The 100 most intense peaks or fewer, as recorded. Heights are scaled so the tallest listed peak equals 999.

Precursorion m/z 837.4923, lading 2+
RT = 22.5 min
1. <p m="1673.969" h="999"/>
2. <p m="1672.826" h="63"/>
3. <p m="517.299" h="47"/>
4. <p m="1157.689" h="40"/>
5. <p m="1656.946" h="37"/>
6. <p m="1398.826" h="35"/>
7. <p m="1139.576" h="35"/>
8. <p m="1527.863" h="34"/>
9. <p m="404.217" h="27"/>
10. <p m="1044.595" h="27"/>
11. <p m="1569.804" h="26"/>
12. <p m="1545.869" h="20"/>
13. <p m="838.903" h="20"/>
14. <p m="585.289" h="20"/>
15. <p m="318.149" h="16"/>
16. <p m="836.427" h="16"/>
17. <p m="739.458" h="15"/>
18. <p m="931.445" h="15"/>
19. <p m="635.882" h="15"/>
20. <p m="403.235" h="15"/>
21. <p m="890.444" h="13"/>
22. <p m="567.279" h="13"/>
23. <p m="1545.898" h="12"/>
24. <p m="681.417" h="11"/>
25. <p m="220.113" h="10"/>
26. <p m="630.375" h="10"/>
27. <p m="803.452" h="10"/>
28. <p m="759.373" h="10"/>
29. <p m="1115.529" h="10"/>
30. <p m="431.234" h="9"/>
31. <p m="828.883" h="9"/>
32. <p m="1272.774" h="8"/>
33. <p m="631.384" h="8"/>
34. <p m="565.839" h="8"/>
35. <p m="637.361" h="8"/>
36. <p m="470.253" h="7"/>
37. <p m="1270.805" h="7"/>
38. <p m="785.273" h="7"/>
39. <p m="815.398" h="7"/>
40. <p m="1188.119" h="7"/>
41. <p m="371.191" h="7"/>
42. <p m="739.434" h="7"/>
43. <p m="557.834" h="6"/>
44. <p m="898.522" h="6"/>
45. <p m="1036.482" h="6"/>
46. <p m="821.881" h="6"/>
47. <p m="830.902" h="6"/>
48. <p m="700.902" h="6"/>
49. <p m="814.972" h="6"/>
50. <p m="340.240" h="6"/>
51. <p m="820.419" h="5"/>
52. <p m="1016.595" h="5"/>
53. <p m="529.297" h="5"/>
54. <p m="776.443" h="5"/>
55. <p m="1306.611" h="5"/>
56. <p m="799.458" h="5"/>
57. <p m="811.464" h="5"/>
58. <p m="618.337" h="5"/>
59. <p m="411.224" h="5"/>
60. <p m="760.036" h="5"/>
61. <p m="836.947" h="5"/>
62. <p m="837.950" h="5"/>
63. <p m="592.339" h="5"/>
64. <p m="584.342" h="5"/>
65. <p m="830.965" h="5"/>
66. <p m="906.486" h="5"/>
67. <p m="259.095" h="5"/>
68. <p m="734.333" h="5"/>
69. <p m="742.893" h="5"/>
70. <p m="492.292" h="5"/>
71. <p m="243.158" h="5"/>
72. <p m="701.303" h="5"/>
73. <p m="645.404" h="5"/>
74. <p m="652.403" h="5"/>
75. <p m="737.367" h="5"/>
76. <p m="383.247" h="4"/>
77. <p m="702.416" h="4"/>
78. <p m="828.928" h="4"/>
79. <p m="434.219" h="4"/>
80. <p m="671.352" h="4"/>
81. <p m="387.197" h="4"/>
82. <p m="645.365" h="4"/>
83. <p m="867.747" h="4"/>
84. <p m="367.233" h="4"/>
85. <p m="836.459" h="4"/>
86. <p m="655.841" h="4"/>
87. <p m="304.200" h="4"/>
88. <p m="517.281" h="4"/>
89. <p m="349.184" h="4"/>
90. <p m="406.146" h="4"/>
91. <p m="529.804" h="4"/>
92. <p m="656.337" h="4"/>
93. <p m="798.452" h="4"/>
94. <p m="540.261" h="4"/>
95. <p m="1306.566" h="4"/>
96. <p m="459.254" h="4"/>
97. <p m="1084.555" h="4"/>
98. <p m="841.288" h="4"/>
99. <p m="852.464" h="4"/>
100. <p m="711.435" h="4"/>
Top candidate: [Carbamidomethyl]-ALEVIRPAHILQEK
Assignment confidence: moderate
Could also be: ALE[Carbamidomethyl]VIRPAHILQEK, very weak
The fragments leave the site open.
Neutral mass: 1672.970 Da
Assignments for the first candidate: 371.19 = b3+; 404.22 = y3+; 411.22 = y7-NH3++; 470.25 = b4+; 517.30 = y4+; 630.38 = y5+; 631.38 = y5+ isotope; 635.88 = b11++; 652.40 = y11++; 739.46 = b6+; 1016.60 = a9+; 1044.60 = b9+; 1157.69 = b10+; 1398.83 = b12+; 1527.86 = b13+; 1545.90 = y13+; 1673.97 = precursor+

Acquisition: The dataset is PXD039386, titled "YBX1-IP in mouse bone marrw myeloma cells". The specimen is from Mus musculus. Cell lysis, YBX1 immunoprecipitation, SDS-PAGE, in-gel reduction (DTT), alkylation (iodoacetamide) and trypsin digestion, peptide extraction with acetonitrile/formic acid; LC-MS/MS on Q Exactive HF. The sample: material: bone marrow myeloma cells; treatment: immunoprecipitation with anti-YBX1 antibody; extract: YBX1 immunoprecipitate, in-gel trypsin digest. Digestion of the proteins employed trypsin. Peptides were fragmented with CID and the spectra were recorded on Q Exactive HF.